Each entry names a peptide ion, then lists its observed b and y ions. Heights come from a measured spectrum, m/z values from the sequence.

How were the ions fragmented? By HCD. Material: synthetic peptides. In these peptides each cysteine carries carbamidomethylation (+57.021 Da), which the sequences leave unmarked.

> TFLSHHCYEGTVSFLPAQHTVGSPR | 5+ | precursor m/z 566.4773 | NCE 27
175.12/2.99 = y1
249.12/2.07 = b2
272.17/2.09 = y2
350.52/11.85 = y10³⁺
377.20/1.94 = y7²⁺
416.23/5.25 = y4
441.23/2.04 = y8²⁺
476.75/4.72 = y9²⁺
515.29/5.41 = y5
525.28/100.00 = y10²⁺
581.82/7.89 = y11²⁺
588.25/1.78 = b9²⁺
616.34/9.28 = y6
616.76/2.82 = b10²⁺
626.29/2.91 = b16³⁺
655.35/1.97 = y12²⁺
667.29/11.60 = b11²⁺
698.87/6.67 = y13²⁺
716.82/6.25 = b12²⁺
753.40/9.34 = y7
760.34/14.27 = b13²⁺
833.87/3.91 = b14²⁺
881.46/2.15 = y8
952.50/2.04 = y9

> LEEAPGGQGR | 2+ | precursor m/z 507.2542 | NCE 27
175.12/1.97 = y1
232.14/2.12 = y2
243.13/50.68 = b2
286.15/18.58 = y6²⁺
321.67/2.55 = y7²⁺
372.18/24.07 = b3
386.19/2.10 = y8²⁺
417.22/2.54 = y4
443.21/22.08 = b4
474.24/6.53 = y5
571.29/100.00 = y6
642.33/20.65 = y7
771.37/42.46 = y8
900.42/5.66 = y9

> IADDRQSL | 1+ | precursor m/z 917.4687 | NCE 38
132.10/7.68 = y1
185.13/11.80 = b2
300.16/10.06 = b3
347.19/6.99 = y3
415.18/10.49 = b4
503.29/61.67 = y4
571.28/35.99 = b5
618.32/100.00 = y5
733.35/10.99 = y6
786.37/8.70 = b7
804.38/79.54 = y7

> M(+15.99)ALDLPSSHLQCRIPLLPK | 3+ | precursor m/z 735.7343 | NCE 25
147.11/8.91 = y1
219.08/34.91 = b2
244.17/27.76 = y2
332.16/30.71 = b3
357.25/4.37 = y3
447.19/36.91 = b4
560.27/14.47 = b5
685.32/3.78 = b12²⁺
774.94/4.92 = y13²⁺
823.46/100.00 = y14²⁺
880.01/24.96 = y15²⁺
924.98/4.86 = b16²⁺
937.52/57.52 = y16²⁺
981.52/12.19 = b17²⁺
994.06/38.26 = y17²⁺
1029.58/23.96 = y18²⁺

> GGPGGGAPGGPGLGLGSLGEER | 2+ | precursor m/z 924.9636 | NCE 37
175.12/32.59 = y1
212.10/39.36 = b3
269.12/37.77 = b4
304.16/27.08 = y2
326.15/14.27 = b5
383.17/14.65 = b6
433.20/3.01 = y3
454.20/16.66 = b7
490.23/18.44 = y4
551.26/2.86 = b8
592.82/6.98 = y12²⁺
603.31/10.44 = y5
608.28/3.17 = b9
665.30/3.21 = b10
690.34/10.86 = y6
698.36/14.04 = y15²⁺
747.36/38.31 = y7
860.45/13.75 = y8
917.47/61.67 = y9
1030.55/11.02 = y10
1087.57/9.38 = y11
1184.63/30.96 = y12
1241.65/14.59 = y13
1298.67/22.19 = y14
1395.72/100.00 = y15
1466.76/3.97 = y16
1523.78/3.98 = y17
1580.80/3.23 = y18
1637.82/3.76 = y19

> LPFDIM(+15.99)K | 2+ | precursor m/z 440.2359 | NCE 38
147.11/100.00 = y1
211.14/31.74 = b2
294.15/87.35 = y2
383.69/46.53 = y6²⁺
407.23/49.49 = y3
473.24/33.42 = b4
522.26/45.24 = y4
669.33/84.67 = y5
766.38/15.00 = y6